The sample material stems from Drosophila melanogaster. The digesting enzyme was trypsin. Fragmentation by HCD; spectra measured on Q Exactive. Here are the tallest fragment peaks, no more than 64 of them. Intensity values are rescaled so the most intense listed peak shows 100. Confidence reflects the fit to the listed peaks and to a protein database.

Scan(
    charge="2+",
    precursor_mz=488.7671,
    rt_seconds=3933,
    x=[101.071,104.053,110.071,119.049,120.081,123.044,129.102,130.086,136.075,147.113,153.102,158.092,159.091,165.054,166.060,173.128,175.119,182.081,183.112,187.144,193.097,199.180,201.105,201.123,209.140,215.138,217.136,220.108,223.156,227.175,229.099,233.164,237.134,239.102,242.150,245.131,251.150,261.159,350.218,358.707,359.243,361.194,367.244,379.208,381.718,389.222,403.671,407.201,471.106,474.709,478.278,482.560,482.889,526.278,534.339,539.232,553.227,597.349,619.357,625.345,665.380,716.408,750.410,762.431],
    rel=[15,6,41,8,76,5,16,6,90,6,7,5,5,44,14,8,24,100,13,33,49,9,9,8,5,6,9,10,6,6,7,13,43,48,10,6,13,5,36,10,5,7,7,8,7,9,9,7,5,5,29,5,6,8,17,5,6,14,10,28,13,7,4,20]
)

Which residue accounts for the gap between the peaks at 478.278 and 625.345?
The observed gap, 147.067, agrees with the residue mass of phenylalanine (F), 147.068.

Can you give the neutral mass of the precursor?
The value is 975.520 Da, the product of (m/z − 1.00728) and 2.

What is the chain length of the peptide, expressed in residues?
Residue count: 8.

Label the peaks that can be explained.
182.081 y1, 239.102 y2, 237.134 b2, 350.218 b3, 478.278 b4, 625.345 b5, 389.222 b7-H2O²⁺, 209.140 a2, 597.349 a5, 223.156 int. HL-CO, 233.164 int. FL-CO, 242.150 int. LQ, 251.150 int. HL, 261.159 int. FL, 379.208 int. HLQ, 526.278 int. HLQF, 101.071 imm Q, 110.071 imm H, 120.081 imm F, 136.075 imm Y

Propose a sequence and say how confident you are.
VHLQFLGY (99%)